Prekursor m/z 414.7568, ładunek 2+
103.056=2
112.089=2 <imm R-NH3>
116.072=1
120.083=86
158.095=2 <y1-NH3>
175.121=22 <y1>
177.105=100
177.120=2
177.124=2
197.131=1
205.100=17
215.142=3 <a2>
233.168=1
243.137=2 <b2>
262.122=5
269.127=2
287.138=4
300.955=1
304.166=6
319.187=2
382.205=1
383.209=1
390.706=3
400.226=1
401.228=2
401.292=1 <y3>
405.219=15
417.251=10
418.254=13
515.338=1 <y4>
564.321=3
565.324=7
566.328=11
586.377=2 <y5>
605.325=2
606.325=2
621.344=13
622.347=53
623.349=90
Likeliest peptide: ELANLLR
Probability: 90%
Other possibilities: none found
Mods: none
Chemical formula: C36H65N11O11
Error: +15.1 ppm
Matched intensity: 7%
Bond coverage: 4 of 6
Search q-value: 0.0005
Residues whose order the peaks leave open: E1-L2
Probable second peptide in the scan: GFGFIER/2 at m/z 413.22, with b2 205.100, b3 262.122, y2 304.166, y3 417.251, y4 564.321, y5 621.344

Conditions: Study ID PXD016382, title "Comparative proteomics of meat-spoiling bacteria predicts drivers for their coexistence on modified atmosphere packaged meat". The protease used was trypsin. Spectra were recorded on Q Exactive HF-X using HCD fragmentation.